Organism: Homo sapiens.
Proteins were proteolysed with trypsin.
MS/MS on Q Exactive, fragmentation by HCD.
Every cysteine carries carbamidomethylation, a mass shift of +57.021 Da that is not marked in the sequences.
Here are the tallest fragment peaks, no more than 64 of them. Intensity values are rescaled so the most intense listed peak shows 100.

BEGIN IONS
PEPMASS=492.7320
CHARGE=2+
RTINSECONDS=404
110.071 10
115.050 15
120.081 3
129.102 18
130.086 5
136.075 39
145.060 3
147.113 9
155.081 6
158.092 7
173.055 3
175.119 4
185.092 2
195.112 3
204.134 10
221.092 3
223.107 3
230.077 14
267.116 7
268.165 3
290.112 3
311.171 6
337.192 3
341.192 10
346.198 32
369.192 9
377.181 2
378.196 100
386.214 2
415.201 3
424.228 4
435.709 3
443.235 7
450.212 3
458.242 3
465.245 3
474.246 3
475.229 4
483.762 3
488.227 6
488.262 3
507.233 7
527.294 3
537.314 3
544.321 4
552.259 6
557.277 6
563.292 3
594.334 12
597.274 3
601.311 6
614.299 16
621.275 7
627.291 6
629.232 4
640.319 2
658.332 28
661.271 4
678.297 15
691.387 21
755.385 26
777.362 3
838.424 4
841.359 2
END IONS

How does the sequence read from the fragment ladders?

A neutral mass of 983.449 Da follows from the precursor at m/z 492.7320 with charge 2+.

y ions, from the C-terminus, starting at water plus a proton (19.018):
y1 147.113: +128.095 = K
y2 204.134: +57.021 = G
y3 341.192: +137.058 = H
y4 488.227: +147.035 = M(+15.99)
y5 601.311: +113.084 = L/I
y6 658.332: +57.021 = G
y7 755.385: +97.053 = P
From the last y ion up to MH+: 229.07 = maybe D + N; order not shown

b series, read from the N-terminus, beginning at a proton (1.007):
b 115.050: +114.043 = tentatively N, or G + G
b 230.077: +115.027 = D

What the steps support is [114.043]DPGLM[+15.9949]HGK; they leave the rest open. L is written for L/I.

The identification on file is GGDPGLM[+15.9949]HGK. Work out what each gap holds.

GG weighs 114.043, for the gap of 114.043.
The whole peptide comes to 983.449 Da, against 983.449 measured.

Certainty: very high, 99%
Annotated peaks: 110.071 H immonium, 115.050 b2, 129.102 y1-H2O, 130.086 y1-NH3, 145.060 int GD-CO, 147.113 y1, 155.081 int PG, 173.055 int GD, 204.134 y2, 230.077 b3, 268.165 int PGL, 341.192 y3, 346.198 y7-CH4SO^2+, 378.196 y7^2+, 415.201 int PGLM[+15.9949], 424.228 y4-CH4SO, 435.709 y8^2+, 488.227 y4, 537.314 y5-CH4SO, 552.259 int PGLM[+15.9949]H, 594.334 y6-CH4SO, 601.311 y5, 658.332 y6, 691.387 y7-CH4SO, 755.385 y7